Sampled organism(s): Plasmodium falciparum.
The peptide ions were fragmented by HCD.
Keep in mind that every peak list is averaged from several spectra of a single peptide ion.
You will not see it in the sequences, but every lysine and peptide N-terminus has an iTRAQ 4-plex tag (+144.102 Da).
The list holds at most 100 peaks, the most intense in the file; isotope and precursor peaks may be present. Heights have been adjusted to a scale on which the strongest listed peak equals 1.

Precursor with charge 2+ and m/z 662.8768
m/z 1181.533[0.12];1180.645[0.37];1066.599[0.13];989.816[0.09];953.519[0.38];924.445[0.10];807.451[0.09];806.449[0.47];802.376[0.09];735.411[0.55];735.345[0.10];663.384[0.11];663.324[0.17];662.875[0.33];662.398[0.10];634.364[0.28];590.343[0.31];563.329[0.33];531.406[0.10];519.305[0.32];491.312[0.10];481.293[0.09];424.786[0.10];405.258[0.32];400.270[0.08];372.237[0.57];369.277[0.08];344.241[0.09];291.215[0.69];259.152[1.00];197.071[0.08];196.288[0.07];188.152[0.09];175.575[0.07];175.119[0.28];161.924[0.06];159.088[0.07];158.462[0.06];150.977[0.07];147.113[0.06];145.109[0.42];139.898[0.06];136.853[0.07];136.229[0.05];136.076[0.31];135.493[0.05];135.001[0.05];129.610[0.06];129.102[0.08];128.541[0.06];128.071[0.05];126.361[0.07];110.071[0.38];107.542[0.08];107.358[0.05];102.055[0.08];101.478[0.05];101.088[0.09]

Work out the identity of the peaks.
291.215 = y1 +K, 405.258 = y2 +N, 563.329 = y4 +GT, 634.364 = y5 +A, 735.411 = y6 +T, 806.449 = y7 +A, 953.519 = y8 +F, 1066.599 = y9 +I, 259.152 = b1 +N, 372.237 = b2 +I, 519.305 = b3 +F, 590.343 = b4 +A, 344.241 = a2, 491.312 = a3, 662.875 = p++, 145.109 = intact tag, 663.384 = p++ isotope, 807.451 = y7 isotope

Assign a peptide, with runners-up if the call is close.
#1 NIFATAGTNK (99%)

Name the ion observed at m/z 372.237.
The m/z 372.237 peak is b2, meaning the first 2 residues (NI), charge 1+.

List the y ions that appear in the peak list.
y1, y2, y4, y5, y6, y7, y8 and y9.

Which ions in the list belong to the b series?
b1, b2, b3 and b4.